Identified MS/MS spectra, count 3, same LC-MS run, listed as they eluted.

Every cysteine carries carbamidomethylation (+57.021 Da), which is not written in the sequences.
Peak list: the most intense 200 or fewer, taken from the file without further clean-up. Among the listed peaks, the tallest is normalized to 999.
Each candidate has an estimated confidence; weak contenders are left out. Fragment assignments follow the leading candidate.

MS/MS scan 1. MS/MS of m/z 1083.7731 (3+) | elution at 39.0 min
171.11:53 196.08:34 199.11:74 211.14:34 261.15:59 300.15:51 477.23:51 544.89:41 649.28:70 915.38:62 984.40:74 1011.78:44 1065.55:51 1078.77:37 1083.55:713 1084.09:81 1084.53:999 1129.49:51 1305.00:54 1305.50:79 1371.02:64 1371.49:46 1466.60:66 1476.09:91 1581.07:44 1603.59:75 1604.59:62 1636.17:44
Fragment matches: {"261.15": "y(2)", "477.23": "y(4)", "649.28": "y(6)", "915.38": "y(8)", "1603.59": "y(14)", "1305.00": "y(24)++", "199.11": "b(2)", "300.15": "b(3)", "1466.60": "y(27)-H2O++", "171.11": "a(2)", "211.14": "int. PL", "1305.50": "y(24)++ iso1", "1604.59": "y(14) iso1"}
ID: TPTPLMANDSTETSEAGEEEEDHEGDSENK (90%)
PTMs: none
Theoretical neutral mass: 3248.3059 Da
Bond coverage: 8 of 29
Protein: Synaptic vesicle membrane protein VAT-1 homolog-like (VAT1L, Q9HCJ6)
Species: Homo sapiens
Neutral mass: 3248.297 Da

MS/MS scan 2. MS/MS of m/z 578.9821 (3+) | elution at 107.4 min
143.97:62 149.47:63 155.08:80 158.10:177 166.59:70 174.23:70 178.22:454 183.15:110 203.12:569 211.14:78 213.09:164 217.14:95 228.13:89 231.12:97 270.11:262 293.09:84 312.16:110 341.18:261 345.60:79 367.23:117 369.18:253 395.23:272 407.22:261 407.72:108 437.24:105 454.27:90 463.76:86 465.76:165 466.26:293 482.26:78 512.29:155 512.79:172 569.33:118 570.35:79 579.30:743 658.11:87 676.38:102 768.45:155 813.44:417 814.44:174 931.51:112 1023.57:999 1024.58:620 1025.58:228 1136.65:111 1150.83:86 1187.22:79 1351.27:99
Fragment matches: {"813.44": "y(7)", "407.22": "y(7)++", "463.76": "y(8)++", "1023.57": "y(9)", "512.29": "y(9)++", "1136.65": "y(10)", "231.12": "b(2)", "203.12": "a(2)", "270.11": "int. GPD", "312.16": "int. PDV", "369.18": "int. VGPD", "407.72": "y(7)++ iso1", "512.79": "y(9)++ iso1", "814.44": "y(7) iso1", "1024.58": "y(9) iso1", "1025.58": "y(9) iso2"}
ID: MVGPDVIPLPHIYGAR (90%)
PTMs: none
Theoretical neutral mass: 1733.9287 Da
Bond coverage: 5 of 15
Protein: Endosomal transmembrane epsin interactor 1 (ENTREP1, Q15884)
Species: Homo sapiens
Neutral mass: 1733.924 Da

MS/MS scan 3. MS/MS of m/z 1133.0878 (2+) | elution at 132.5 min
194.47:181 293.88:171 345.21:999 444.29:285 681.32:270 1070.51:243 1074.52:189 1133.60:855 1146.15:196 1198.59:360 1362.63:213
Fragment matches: {"345.21": "y(3)", "444.29": "y(4)", "1070.51": "b(9)", "1198.59": "b(10)", "681.32": "b(11)++"}
ID: IAIDHNQMFQYFITVVPTK (90%)
PTMs: none
Theoretical neutral mass: 2264.1664 Da
Bond coverage: 5 of 18
Protein: Endoplasmic reticulum-Golgi intermediate compartment protein 2 (ERGIC2, Q96RQ1)
Species: Homo sapiens
Neutral mass: 2264.161 Da

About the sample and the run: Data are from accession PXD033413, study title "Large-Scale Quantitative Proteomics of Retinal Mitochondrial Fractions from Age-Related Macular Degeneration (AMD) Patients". Derived from Homo sapiens. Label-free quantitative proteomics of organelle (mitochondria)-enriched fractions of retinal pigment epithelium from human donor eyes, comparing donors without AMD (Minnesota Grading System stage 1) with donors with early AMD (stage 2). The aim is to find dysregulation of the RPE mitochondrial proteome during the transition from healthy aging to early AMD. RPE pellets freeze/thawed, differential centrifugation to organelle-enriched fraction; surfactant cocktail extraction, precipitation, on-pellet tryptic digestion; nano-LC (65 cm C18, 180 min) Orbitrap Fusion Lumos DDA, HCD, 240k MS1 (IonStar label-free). Conditions of this sample: material: retinal pigment epithelium, organelle-enriched fraction; clinical group: early AMD (Minnesota Grading System stage 2). Protease for the digest: trypsin. Spectrometer: Orbitrap Fusion Lumos.